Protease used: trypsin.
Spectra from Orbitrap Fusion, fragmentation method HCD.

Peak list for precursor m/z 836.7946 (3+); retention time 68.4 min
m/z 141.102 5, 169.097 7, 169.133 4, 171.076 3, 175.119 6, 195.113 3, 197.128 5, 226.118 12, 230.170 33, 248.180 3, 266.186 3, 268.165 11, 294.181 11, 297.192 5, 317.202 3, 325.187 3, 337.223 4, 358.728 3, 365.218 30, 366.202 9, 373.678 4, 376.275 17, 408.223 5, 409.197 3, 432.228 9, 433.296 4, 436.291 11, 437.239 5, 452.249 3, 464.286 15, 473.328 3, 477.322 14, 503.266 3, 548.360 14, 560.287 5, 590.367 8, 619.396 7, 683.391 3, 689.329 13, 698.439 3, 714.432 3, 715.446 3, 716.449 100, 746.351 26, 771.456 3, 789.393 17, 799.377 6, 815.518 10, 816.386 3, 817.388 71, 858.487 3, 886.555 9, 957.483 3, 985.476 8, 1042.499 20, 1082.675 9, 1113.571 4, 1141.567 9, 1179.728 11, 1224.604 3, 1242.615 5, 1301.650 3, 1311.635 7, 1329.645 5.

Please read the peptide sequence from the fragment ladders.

Precursor m/z 836.7946, charge 3+, neutral mass 2507.362 Da.

Start at 19.018 (water plus a proton) and follow the y series from the C-terminus:
y1 376.275: +357.257 = K(+229.16)
y2 477.322: +101.047 = T
y3 548.360: +71.038 = A
y4 619.396: +71.036 = A
y5 716.449: +97.053 = P
y6 815.518: +99.069 = V
y7 886.555: +71.037 = A
y9 1082.675: +196.120 = tentatively P + V, order unknown
y10 1179.728: +97.053 = P
End of the y ladder to MH+: 1328.64 = an unread stretch

b series, N-terminal residue first, counted from a proton (1.007):
b1 317.202: +316.195 = S with the terminal +229.16
b2 432.228: +115.026 = D
b3 503.266: +71.038 = A
b4 560.287: +57.021 = G
b5 689.329: +129.042 = E
b6 746.351: +57.022 = G
b7 817.388: +71.037 = A
b9 985.476: +168.088 = tentatively A + P, order unknown
b10 1042.499: +57.023 = G
b11 1141.567: +99.068 = V
b12 1242.615: +101.048 = T
b13 1329.645: +87.030 = S

What the steps support is [+229.1629]-SDAGEGA{168.088}GVTSP{196.120}AVPAATK[+229.1629]; they leave the rest open.

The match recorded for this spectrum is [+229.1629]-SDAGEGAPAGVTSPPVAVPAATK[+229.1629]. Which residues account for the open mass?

168.088 = PA (calculated 168.090)
196.120 = PV (calculated 196.121)
Peptide mass: 2507.364 Da (calculated).

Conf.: very high, 99%
Annotated peaks: 716.449 y5+ | 817.388 b7+ | 230.170 whole tag | 365.218 PPVA internal | 746.351 b6+ | 1042.499 b10+ | 789.393 a7+ | 376.275 y1+ | 464.286 PPVAV internal | 477.322 y2+ | 548.360 y3+ | 689.329 b5+ | 226.118 GAP internal | 1179.728 y10+ | 268.165 PVA internal | 294.181 PPV internal | 815.518 y6+ | 886.555 y7+ | 432.228 b2+ | 1082.675 y9+ | 1141.567 b11+ | 590.367 y10++ | 985.476 b9+ | 619.396 y4+ | 1311.635 b13-H2O+ | 169.097 AP internal | 799.377 b7-H2O+ | 1329.645 b13+ | 1242.615 b12+ | 141.102 AP-CO internal | 197.128 PV internal | 560.287 b4+ | 1113.571 a11+ | 169.133 PV-CO internal | 957.483 a9+ | 698.439 y5-H2O+ | 317.202 b1+ | 195.113 PP internal | 503.266 b3+ | 1301.650 a13+ | 358.728 y5++ | 325.187 PAGV internal | 1224.604 b12-H2O+